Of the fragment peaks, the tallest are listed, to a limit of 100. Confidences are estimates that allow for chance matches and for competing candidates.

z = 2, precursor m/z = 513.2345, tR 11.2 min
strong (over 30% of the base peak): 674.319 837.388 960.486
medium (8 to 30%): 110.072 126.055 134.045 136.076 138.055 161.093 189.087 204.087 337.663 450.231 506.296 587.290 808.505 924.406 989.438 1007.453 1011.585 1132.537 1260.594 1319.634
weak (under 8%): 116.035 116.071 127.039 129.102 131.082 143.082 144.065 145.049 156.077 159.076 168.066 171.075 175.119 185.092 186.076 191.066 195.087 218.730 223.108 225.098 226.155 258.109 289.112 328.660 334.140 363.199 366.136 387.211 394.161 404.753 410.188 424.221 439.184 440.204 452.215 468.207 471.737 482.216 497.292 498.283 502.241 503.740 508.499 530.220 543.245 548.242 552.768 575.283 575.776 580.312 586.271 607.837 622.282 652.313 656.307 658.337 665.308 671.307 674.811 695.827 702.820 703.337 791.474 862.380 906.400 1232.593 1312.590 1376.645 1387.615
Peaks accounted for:
- immonium H, 110.07
- immonium Y, 136.08
- a_2, 161.09
- b_2-H2O, 171.08
- y_1, 175.12
- b_2, 189.09
- y_6-H2O++, 328.66
- b_3-H2O, 334.14
- y_6++, 337.66
- y_3, 363.20
- y_7-H2O++, 410.19
- b_4, 439.18
- y_4, 450.23
- y_5, 587.29
- y_6-H2O, 656.31
- y_6, 674.32
- y_7, 837.39
- y_8-H2O, 906.40
Candidate: TSYSHSSTR
Match probability: 0.99
Elemental formula: C41H64N14O17; Monoisotopic mass: 1024.4574 Da; Mass error: -2.9 ppm; Intensity explained: 31%; Cleavages seen: 6 of 8; Source protein: Golgi SNAP receptor complex member 1 (GOSR1, O95249); Protein positions: 35-43; Organism: Homo sapiens; Observed mass: 1024.454 Da; Stretches of unproven order: T1-S2, S7-T8

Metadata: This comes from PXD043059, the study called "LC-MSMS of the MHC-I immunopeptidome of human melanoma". The biological source of the sample is Homo sapiens. Recorded for this sample: extract: MHC class I immunoprecipitated peptides. Sample preparation did not include digestion with a protease. Acquired on orbitrap.